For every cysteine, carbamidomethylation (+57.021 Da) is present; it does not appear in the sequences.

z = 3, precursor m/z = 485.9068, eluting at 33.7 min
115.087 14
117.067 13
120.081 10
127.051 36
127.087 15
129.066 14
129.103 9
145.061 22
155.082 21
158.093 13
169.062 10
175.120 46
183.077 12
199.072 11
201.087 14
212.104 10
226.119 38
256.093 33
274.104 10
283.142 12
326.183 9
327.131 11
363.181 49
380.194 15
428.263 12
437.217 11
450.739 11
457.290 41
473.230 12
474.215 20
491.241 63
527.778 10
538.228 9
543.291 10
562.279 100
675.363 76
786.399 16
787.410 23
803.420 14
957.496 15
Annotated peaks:
y1	175.120
y3	363.181
y4	491.241
y5	562.279
y6	675.363
y7	803.420
y8 2+	450.739
y9	957.496
y10 2+	527.778
b2	145.061
b3	274.104
y1-NH3	158.093
y4-H2O	473.230
y4-NH3	474.215
y7-NH3	786.399
b2-H2O	127.051
b3-H2O	256.093
b4-H2O	327.131
b7-H2O	538.228
a2	117.067
internal GP-CO	127.087
internal AG	129.066
internal GP	155.082
internal Q[Deamidated]A	201.087
internal GPG	212.104
internal PQ	226.119
internal GPQ	283.142
internal PGPQ	380.194
Assignment: GSQ[Deamidated]AGPGPQLAQGMR
Confidence in the match: secure
Chemical formula: C59H98N20O21S
Calculated monoisotopic mass: 1454.6936 Da
Mass error: +3.4 ppm
Intensity explained: 81%
Cleavages seen: 11 of 14
Protein: Dynein axonemal assembly factor 8 (DNAAF8, Q8IYS4)
Order not shown by the fragments: G1-S2, A4-G5, G13-M14

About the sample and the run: Sample organism: Homo sapiens. Fragmentation method: HCD.